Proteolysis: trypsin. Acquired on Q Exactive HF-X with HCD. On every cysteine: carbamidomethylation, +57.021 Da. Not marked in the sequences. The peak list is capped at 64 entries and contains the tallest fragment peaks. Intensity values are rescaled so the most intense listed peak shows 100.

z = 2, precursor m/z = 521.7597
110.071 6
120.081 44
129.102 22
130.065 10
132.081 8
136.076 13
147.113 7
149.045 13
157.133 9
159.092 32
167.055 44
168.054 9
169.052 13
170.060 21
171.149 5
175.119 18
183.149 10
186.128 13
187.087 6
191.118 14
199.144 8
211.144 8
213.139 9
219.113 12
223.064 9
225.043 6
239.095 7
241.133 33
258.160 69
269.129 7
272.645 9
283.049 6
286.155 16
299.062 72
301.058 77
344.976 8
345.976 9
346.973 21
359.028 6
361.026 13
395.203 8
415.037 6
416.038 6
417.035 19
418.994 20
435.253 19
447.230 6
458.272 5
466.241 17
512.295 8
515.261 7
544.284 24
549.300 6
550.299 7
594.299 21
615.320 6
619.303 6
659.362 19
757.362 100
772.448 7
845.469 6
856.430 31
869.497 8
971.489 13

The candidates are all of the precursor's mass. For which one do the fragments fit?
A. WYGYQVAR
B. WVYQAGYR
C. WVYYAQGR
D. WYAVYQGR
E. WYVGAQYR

B, which is WVYQAGYR. Matched b and y ion counts: 2 for A, 7 for B, 5 for C, 2 for D and 4 for E.

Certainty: 99%
Matched peaks:
136.076	imm(Y)
159.092	imm(W)
175.119	y(1)
258.160	a(2)
286.155	b(2)
395.203	y(3)
466.241	y(4)
594.299	y(5)
757.362	y(6)
856.430	y(7)